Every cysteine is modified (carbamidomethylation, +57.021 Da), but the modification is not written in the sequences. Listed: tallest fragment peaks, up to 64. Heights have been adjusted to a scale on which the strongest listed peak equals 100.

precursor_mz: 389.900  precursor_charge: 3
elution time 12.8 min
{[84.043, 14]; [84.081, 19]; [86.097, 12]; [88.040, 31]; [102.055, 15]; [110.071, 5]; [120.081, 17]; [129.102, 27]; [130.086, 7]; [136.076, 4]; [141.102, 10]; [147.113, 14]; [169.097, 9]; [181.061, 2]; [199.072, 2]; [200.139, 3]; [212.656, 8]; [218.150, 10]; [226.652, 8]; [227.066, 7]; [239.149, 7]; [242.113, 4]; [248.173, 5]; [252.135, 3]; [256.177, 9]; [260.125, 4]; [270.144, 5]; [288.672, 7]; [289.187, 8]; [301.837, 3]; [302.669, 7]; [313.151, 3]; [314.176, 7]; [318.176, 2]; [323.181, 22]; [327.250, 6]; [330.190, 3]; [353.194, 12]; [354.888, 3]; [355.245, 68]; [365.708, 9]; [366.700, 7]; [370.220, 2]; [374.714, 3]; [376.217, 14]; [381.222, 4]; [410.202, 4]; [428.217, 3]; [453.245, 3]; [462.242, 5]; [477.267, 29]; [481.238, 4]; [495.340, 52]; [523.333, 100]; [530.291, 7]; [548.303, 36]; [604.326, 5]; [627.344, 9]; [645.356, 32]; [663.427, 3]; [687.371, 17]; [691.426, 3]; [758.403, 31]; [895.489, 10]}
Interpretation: VRVPAPATSAAK
Est. probability: 0.99
Chemical formula: C51H90N16O15
Calculated mass: 1166.6772 Da
From protein: Mucin-7 protein (SMACR_00497, A0A8S9A2Q8)
Organism: Sordaria macrospora
Order taken from the database: V1-R2
Marked peaks:
- immonium K-17, 84.08
- b2-17^2+, 120.08
- y1-18, 129.10
- y1-17, 130.09
- PA-28 internal, 141.10
- y1, 147.11
- PA internal, 169.10
- y2-18, 200.14
- y2, 218.15
- b4^2+, 226.65
- b2-17, 239.15
- ATS-18 internal, 242.11
- PAT-18 internal, 252.14
- b2, 256.18
- ATS internal, 260.13
- PAT internal, 270.14
- y3, 289.19
- y7-18^2+, 314.18
- y7^2+, 323.18
- a3, 327.25
- b3, 355.25
- y4, 376.22
- PATSA internal, 428.22
- y5, 477.27
- a5, 495.34
- b5, 523.33
- y6-18, 530.29
- y6, 548.30
- y7-18, 627.34
- y7, 645.36
- a7, 663.43
- b7, 691.43
- y10-17, 895.49

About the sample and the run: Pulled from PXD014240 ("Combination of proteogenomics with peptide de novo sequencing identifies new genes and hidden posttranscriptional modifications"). In terms of species, the sample is from Sordaria macrospora. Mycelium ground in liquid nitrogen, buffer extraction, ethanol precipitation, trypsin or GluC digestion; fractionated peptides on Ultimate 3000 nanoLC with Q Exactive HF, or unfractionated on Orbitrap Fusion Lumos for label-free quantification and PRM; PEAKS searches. Proteolysis: trypsin.